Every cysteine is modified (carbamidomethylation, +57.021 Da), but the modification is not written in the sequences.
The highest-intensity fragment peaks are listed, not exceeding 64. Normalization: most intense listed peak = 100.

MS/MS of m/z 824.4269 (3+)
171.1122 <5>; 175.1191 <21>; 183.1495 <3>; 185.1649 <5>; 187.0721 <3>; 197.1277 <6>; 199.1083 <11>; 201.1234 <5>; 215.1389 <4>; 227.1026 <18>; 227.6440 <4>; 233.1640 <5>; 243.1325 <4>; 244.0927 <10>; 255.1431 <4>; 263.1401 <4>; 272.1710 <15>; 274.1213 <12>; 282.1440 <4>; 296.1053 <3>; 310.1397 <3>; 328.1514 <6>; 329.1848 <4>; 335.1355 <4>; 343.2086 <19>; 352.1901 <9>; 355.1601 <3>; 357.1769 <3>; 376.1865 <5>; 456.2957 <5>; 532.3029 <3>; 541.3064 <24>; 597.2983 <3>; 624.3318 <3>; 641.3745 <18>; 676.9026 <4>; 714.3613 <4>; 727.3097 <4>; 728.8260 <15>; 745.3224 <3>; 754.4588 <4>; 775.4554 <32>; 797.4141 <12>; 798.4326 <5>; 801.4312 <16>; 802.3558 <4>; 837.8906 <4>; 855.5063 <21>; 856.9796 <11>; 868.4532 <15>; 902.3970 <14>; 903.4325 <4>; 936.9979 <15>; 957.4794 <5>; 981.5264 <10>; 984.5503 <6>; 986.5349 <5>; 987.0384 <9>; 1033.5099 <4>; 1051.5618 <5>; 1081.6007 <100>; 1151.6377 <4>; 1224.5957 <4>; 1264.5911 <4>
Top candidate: GADLCLDLVGGGYVPETLNALAPR (prob. 0.99)
PTMs: only the fixed ones
Formula: C108H175N29O35S
Mass error: +2.5 ppm
Share of listed intensity explained: 57%
Cleavages seen: 13 of 23
Protein match: NAD(P)H quinone oxidoreductase, PIG3 family (MXAN_4429, Q1D423)
Position in protein: 211-234
Protein's organism: Myxococcus xanthus
Fragment assignments: 175.1191: y(1), 272.1710: y(2), 343.2086: y(3), 456.2957: y(4), 641.3745: y(6), 754.4588: y(7), 855.5063: y(8), 984.5503: y(9), 1081.6007: y(10), 541.3064: y(10)²⁺, 244.0927: b(3), 357.1769: b(4), 745.3224: b(7), 957.4794: b(9), 255.1431: y(2)-NH3, 532.3029: y(10)-H2O²⁺, 798.4326: y(16)-H2O²⁺, 727.3097: b(7)-H2O, 329.1848: a(4), 187.0721: internal-AD, 197.1277: internal-VP, 199.1083: internal-PE-CO, 215.1389: internal-TL, 227.1026: internal-PE, 263.1401: internal-YV, 274.1213: internal-LC, 310.1397: internal-PET-H2O, 328.1514: internal-PET, 335.1355: internal-GGGY

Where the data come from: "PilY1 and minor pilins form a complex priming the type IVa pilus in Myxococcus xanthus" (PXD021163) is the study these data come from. Sample source (organism): Myxococcus xanthus DK 1622. Conditions of this sample: strain: DK1622 derivative. Digestion protease: trypsin. Mass spectrometer: Q Exactive.